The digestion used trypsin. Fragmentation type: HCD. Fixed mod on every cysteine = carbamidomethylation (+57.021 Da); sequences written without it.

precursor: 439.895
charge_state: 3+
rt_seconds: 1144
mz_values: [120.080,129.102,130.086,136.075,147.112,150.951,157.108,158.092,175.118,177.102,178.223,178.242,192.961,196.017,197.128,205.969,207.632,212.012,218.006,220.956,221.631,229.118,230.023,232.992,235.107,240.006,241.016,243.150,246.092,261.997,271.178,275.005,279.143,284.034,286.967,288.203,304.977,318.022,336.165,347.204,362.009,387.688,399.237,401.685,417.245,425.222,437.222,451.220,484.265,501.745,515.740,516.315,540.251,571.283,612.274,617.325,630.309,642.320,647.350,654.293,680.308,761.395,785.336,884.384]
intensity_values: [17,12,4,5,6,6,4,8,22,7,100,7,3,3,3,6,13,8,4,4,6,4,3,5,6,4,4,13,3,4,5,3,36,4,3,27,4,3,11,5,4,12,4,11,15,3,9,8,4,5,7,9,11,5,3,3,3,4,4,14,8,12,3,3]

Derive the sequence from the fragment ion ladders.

The precursor ion at m/z 439.895 carries charge 3+, so its neutral mass is 1316.663 Da.

Start at 19.018 (water plus a proton) and follow the y series from the C-terminus:
y1 175.118: +156.100 = R
y2 288.203: +113.085 = L/I
y3 417.245: +129.042 = E
y4 516.315: +99.070 = V
y5 647.350: +131.035 = M
y6 761.395: +114.045 = N
Gap from the last y ion to MH+: 556.28 = a gap that this step does not resolve

Together the steps give <gap 556.28>NMVELR, with each open stretch written as its mass. Each L may be isoleucine.

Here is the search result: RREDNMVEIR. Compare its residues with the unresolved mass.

RRED weighs 556.272, for the gap of 556.28.
Its calculated mass is 1316.662 Da, and the precursor gives 1316.663.

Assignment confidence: very high
Ion assignments: b4^2+ (279.143) | y2 (288.203) | y1 (175.118) | y3 (417.245) | b5-17 (654.293) | y6 (761.395) | b4-17 (540.251) | b6^2+ (401.685) | b5^2+ (336.165) | y4 (516.315) | b7^2+ (451.220) | y1-17 (158.092) | b8^2+ (515.740) | b3^2+ (221.631) | y2-17 (271.178) | b2^2+ (157.108) | y3-18 (399.237) | y5 (647.350) | b6-17 (785.336) | b3-17 (425.222)